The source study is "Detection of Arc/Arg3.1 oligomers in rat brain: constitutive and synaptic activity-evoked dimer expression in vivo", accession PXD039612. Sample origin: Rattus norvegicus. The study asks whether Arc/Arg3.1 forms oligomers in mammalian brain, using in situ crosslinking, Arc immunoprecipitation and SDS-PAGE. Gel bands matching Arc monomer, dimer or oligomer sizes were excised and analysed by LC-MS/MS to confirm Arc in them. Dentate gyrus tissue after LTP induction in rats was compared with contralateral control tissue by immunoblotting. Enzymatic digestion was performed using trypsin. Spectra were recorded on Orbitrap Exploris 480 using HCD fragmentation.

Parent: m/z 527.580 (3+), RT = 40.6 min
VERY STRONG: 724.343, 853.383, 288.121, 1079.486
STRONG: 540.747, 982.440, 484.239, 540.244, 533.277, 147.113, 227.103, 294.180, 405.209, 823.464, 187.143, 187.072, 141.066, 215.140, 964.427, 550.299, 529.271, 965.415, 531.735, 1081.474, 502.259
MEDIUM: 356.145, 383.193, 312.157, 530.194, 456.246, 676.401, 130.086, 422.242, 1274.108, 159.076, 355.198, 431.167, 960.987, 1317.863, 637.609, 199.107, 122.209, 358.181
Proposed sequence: ADTLTPEEC(pam)QQFK, 90%
PTMs: propionamide on C9 | Measured neutral mass: 1579.718 Da | Stretches of unproven order: A1-D2, L4-T5
Annotated peaks:
y1-NH3: 130.09
y1: 147.11
a2: 159.08
b2: 187.07
int TL-CO: 187.14
int TP: 199.11
int TL: 215.14
int PE: 227.10
b3: 288.12
y2: 294.18
int PEE: 356.15
b4-H2O: 383.19
y3-NH3: 405.21
y3: 422.24
b5-H2O: 484.24
b5: 502.26
int PEEC(pam): 530.19
y8-NH3 2+: 531.74
y4-NH3: 533.28
y8 2+: 540.24
y8 2+ M+1: 540.75
y4: 550.30
y5: 724.34
y6: 853.38
y7-H2O: 964.43
y7-NH3: 965.42
y7: 982.44
y8: 1079.49